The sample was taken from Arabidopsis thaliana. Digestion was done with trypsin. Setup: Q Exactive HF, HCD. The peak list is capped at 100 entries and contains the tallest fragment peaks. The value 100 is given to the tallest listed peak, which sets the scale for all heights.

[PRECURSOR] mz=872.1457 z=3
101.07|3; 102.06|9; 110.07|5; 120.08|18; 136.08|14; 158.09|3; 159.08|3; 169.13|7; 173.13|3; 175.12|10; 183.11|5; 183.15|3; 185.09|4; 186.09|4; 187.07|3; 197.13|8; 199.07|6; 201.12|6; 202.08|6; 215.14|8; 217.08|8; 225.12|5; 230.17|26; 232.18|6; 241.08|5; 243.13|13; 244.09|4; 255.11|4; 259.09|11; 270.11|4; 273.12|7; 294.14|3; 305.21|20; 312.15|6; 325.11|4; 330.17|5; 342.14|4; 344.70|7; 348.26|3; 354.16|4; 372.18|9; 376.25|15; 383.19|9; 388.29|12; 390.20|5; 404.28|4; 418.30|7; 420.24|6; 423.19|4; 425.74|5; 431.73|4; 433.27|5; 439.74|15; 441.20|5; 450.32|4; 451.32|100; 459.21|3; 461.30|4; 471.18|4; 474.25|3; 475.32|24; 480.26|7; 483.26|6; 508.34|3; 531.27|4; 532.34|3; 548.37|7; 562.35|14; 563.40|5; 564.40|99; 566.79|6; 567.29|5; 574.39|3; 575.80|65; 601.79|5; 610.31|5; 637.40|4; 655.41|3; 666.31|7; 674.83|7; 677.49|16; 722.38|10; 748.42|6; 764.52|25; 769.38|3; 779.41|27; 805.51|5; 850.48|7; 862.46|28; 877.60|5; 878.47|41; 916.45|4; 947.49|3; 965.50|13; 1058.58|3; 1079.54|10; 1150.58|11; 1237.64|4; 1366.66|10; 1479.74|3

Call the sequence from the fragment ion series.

The uncharged mass of the precursor at m/z 872.1457 (3+) is 2613.415 Da.

y series, C-terminal residue first, counted from water plus a proton (19.018):
y1 451.32: +432.30 = K(+304.21)
y2 564.40: +113.08 = L/I
y3 677.49: +113.09 = L/I
y4 764.52: +87.03 = S
y5 877.60: +113.08 = L/I
Gap from the last y ion to MH+: 1736.82 = a stretch of undetermined residues

b ladder, starting at 1.007 for a proton, read from the N-terminus:
b1 376.25: +375.24 = A with the terminal +304.21
b2 475.32: +99.07 = V
b3 562.35: +87.03 = S
b4 722.38: +160.03 = C(+57.02)
b5 779.41: +57.03 = G
b6 878.47: +99.06 = V
b7 965.50: +87.03 = S
b8 1079.54: +114.04 = N
b9 1150.58: +71.04 = A
b11 1366.66: +216.08 = a gap (could be D + T, or E + S, in either order)
b12 1479.74: +113.08 = L/I

Between the cleavages of b 1479.74 and y 877.60, by the precursor mass: 258.09 = a mass that would fit E + E

Combined: (+304.21)-AVSC(+57.02)GVSNA(216.08 Da)L(258.09 Da)LSLLK(+304.21). These steps give only the mass of each gap. Each L may be isoleucine.

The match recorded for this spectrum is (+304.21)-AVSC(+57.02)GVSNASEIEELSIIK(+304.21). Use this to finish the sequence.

216.08 Da is SE, whose residues add up to 216.075.
258.09 Da is EE, whose residues add up to 258.085.
Whole peptide: calculated 2613.418 Da, measured 2613.415.

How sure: 0.99
What each peak is: y1 (451.32), y2 (564.40), b6 (878.47), b5 (779.41), y4 (764.52), b2 (475.32), intact tag (305.21), y3 (677.49), b1 (376.25), b3 (562.35), internal-EI (243.13), b7 (965.50), b9 (1150.58), internal-EE (259.09), b11 (1366.66), b4 (722.38), b8 (1079.54), internal-EIE (372.18), imm. E (102.06), internal-SE (217.08), internal-EI-CO (215.14), a6 (850.48), internal-SNA (273.12), internal-SEI-H2O (312.15), internal-SN (202.08), internal-SE-H2O (199.07), internal-LS (201.12), y5 (877.60), internal-EI-H2O (225.12), internal-EE-H2O (241.08), internal-LS-H2O (183.11), internal-SEI (330.17), internal-SNA-H2O (255.11), internal-NA (186.09), internal-EIE-H2O (354.16), b7-H2O (947.49), internal-SEIE (459.21), b12 (1479.74), a1 (348.26), internal-AS (159.08), internal-NA-CO (158.09), internal-LS-CO (173.13)